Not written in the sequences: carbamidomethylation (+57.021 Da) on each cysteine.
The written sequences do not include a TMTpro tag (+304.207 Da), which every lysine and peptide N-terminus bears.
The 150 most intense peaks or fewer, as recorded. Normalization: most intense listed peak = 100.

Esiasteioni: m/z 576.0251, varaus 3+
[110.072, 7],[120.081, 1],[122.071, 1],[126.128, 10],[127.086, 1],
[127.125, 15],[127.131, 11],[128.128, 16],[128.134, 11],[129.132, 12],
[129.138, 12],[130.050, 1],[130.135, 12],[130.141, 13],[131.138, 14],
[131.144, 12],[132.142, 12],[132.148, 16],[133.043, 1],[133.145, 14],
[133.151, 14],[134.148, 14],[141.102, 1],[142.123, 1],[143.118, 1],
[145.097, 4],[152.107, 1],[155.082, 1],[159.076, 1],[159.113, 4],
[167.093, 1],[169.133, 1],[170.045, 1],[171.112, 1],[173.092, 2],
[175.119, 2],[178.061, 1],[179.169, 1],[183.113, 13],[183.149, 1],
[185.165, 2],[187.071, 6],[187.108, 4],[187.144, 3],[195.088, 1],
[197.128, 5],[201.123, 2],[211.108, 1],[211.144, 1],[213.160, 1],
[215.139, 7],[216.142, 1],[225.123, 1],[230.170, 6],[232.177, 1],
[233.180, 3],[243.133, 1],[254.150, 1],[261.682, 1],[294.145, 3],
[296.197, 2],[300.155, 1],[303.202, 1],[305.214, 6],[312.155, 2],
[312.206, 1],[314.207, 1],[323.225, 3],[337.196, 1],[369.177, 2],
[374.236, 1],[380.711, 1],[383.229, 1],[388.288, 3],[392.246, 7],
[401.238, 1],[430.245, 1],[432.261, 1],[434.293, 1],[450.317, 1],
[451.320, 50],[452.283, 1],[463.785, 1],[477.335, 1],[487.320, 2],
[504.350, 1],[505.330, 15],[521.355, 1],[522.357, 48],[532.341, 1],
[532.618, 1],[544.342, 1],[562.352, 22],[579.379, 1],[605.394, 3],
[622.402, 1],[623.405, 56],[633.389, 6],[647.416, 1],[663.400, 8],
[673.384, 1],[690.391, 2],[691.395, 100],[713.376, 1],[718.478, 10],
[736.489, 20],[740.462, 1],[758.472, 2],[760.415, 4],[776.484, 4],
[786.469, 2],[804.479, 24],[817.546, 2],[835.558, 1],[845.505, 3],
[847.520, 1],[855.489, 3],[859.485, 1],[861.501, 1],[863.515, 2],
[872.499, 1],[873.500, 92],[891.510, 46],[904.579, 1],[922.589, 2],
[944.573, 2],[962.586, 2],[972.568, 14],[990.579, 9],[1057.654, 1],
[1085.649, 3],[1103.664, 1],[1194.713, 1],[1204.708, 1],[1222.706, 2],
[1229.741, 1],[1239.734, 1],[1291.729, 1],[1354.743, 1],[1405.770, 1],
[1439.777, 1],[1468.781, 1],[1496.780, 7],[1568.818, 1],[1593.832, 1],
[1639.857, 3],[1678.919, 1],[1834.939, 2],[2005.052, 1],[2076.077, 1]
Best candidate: SLGEISVLTAK - 0.99
Modified residues: only the fixed ones
Chemical formula: C65[13C]14H138N14[15N]4O23
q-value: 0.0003
Taxon: Python bivittatus
Order not fixed by the main ion series: none
Assigned peaks: 126.13 = reporter ion; 127.13 = reporter ion; 127.13 = reporter ion; 128.13 = reporter ion; 128.13 = reporter ion; 129.13 = reporter ion; 129.14 = reporter ion; 130.14 = reporter ion; 130.14 = reporter ion; 131.14 = reporter ion; 131.14 = reporter ion; 132.14 = reporter ion; 132.15 = reporter ion; 133.15 = reporter ion; 133.15 = reporter ion; 134.15 = reporter ion; 143.12 = internal LG-CO; 145.10 = internal TA-CO; 155.08 = internal TA-H2O; 159.08 = internal GE-CO; 159.11 = internal SV-CO; 171.11 = internal LG; 173.09 = internal TA; 183.11 = internal IS-H2O; 185.17 = internal VL-CO; 187.07 = internal GE; 187.11 = internal SV; 187.14 = internal LT-CO; 197.13 = internal LT-H2O; 201.12 = internal IS; 213.16 = internal VL; 215.14 = internal LT; 216.14 = internal LT iso1; 225.12 = internal EI-H2O; 243.13 = internal EI; 261.68 = y2++; 296.20 = internal VLT-H2O; 300.16 = internal LGE; 303.20 = y3-H2O++; 305.21 = cleaved tag; 312.21 = y3++; 314.21 = internal VLT; 392.25 = b1+; 401.24 = internal SVLT; 434.29 = y1-NH3+; 451.32 = y1+; 477.34 = a2+; 487.32 = b2-H2O+; 504.35 = y2-H2O+; 505.33 = b2+; 522.36 = y2+; 544.34 = b3-H2O+; 562.35 = b3+; 605.39 = y3-H2O+; 623.41 = y3+; 663.40 = a4+; 673.38 = b4-H2O+; 691.40 = b4+; 718.48 = y4-H2O+; 736.49 = y4+; 776.48 = a5+; 786.47 = b5-H2O+; 804.48 = b5+; 817.55 = y5-H2O+; 835.56 = y5+; 863.52 = a6+; 873.50 = b6-H2O+; 891.51 = b6+; 904.58 = y6-H2O+; 922.59 = y6+; 962.59 = a7+; 972.57 = b7-H2O+; 990.58 = b7+; 1085.65 = b8-H2O+; 1103.66 = b8+; 1204.71 = b9+

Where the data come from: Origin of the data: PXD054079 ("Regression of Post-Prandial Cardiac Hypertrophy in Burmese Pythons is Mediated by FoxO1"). This one is from Python bivittatus. Experimental condition: material: heart ventricle tissue; mixed: pooled feeding timepoints (TMT multiplex). The proteins underwent trypsin digestion. Note that the instrument was Q Exactive HF-X. Processing: isotope clusters collapsed and converted to charge 1; other peaks left as measured.